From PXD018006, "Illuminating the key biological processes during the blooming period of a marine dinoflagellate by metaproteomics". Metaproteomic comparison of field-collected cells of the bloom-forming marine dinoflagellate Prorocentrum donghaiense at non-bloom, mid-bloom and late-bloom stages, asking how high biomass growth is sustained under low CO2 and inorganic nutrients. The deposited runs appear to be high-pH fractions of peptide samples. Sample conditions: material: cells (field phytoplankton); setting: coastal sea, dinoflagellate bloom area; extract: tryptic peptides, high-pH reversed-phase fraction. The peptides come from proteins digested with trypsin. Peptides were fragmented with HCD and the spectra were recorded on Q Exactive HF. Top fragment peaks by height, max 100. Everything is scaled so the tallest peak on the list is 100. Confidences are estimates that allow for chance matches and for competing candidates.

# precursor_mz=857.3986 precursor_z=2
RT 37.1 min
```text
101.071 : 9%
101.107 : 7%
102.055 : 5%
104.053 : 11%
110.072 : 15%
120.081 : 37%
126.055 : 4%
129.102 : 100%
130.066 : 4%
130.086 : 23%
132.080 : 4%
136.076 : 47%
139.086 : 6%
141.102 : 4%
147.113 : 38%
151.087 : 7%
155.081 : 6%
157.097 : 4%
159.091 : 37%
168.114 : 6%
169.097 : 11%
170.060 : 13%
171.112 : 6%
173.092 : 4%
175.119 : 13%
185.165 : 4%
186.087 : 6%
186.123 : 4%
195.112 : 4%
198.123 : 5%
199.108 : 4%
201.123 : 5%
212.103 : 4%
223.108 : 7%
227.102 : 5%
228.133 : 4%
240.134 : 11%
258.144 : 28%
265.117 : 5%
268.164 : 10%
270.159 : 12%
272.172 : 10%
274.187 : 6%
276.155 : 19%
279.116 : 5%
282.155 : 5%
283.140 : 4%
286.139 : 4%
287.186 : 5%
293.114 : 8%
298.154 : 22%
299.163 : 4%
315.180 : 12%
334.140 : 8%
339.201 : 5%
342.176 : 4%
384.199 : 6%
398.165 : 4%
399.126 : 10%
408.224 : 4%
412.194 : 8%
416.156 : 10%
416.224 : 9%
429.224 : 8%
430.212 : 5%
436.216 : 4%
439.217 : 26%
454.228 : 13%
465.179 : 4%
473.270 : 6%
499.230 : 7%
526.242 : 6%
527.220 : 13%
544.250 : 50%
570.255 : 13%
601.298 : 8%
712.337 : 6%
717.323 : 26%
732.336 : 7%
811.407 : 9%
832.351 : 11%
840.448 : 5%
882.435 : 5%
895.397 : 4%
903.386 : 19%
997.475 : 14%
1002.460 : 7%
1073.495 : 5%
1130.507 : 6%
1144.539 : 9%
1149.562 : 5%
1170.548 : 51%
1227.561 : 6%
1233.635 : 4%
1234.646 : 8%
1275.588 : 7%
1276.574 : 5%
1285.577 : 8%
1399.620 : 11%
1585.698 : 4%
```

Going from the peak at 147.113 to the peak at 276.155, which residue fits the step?
The interval measures 129.042 and matches glutamate (E), residue mass 129.043.

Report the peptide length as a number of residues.
14 residues.

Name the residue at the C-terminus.
Lysine, K.

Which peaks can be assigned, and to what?
147.113 y1, 276.155 y2, 439.217 y3, 570.255 y4, 717.323 y5, 832.351 y6, 903.386 y7, 1002.460 y8, 1073.495 y9, 1170.548 y10, 1285.577 y11, 1399.620 y12, 1585.698 y13, 315.180 b2, 429.224 b3, 544.250 b4, 712.337 b6, 811.407 b7, 882.435 b8, 997.475 b9, 1144.539 b10, 1275.588 b11, 129.102 y1-H2O, 130.086 y1-NH3, 258.144 y2-H2O, 298.154 b2-NH3, 412.194 b3-NH3, 526.242 b4-H2O, 527.220 b4-NH3, 101.107 a1, 287.186 a2, 141.102 int. PA-CO, 169.097 int. PA, 171.112 int. AV, 265.117 int. YE-CO, 268.164 int. PAV, 279.116 int. FM, 286.139 int. VAD, 293.114 int. YE, 334.140 int. ADF, 339.201 int. PAVA, 398.165 int. NDPA, 416.156 int. WND, 454.228 int. PAVAD, 465.179 int. ADFM, 601.298 int. PAVADF, 102.055 imm E, 104.053 imm M, 120.081 imm F, 136.076 imm Y, 159.091 imm W

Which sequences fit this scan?
KWNDPAVADFMYEK [almost certain, 99%]

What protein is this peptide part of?
Uncharacterized protein (PCOR1329_LOCUS80114, A0ABN9XYV4, Prorocentrum cordatum), residues 48 to 61.

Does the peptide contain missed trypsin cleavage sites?
1 left uncut: after K1.

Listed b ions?
b2, b3, b4, b6, b7, b8, b9, b10 and b11.